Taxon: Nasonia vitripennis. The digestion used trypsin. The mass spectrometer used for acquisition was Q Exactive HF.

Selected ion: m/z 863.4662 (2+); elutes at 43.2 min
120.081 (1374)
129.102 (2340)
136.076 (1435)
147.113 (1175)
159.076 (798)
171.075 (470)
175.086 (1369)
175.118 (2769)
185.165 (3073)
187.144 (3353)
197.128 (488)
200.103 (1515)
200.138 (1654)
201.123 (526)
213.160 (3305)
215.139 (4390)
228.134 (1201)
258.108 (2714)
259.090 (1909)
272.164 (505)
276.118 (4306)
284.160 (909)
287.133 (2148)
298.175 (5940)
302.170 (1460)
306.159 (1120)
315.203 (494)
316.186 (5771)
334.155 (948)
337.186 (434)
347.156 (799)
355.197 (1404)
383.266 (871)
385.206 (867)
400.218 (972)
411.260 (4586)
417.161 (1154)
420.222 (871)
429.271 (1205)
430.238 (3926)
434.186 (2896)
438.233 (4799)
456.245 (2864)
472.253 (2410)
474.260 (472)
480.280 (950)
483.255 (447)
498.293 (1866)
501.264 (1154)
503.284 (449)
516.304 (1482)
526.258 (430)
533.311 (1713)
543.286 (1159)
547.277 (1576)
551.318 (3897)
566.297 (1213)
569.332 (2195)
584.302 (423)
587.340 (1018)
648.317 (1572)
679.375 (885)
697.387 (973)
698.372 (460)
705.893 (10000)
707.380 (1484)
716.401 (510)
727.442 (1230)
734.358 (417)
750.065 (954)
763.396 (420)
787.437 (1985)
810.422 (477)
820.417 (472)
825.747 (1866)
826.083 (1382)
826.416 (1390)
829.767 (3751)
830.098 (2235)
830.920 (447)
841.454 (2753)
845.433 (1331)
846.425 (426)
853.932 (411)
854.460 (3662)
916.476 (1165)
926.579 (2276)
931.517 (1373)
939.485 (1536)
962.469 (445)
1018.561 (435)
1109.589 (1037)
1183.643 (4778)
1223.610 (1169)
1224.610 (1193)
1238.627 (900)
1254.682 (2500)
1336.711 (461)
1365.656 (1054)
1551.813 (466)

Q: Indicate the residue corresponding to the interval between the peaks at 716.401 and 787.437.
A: For a gap of 71.036, the match is alanine (A), with residue mass 71.037.

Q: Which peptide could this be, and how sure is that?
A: VTDRAPAVEAVNLTGGR
Est. probability: 99%

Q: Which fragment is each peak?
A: y1 = 175.118, b2 = 201.123, b4 = 472.253, y5 = 503.284, b5-NH3 = 526.258, b5 = 543.286, y14-NH3^2 = 697.387, y14^2 = 705.893, y7 = 716.401, y15^2 = 763.396, y8 = 787.437, precursor-H2O^2 = 854.460, y9 = 916.476, b9 = 939.485, b11 = 1109.589, y12 = 1183.643, y13 = 1254.682, b13 = 1336.711, b16 = 1551.813

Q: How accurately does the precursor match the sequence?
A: Against the calculated m/z of 863.4657, the error is +0.5 ppm.

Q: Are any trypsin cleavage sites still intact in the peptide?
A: Missed cleavages: 1; C-terminal to R4.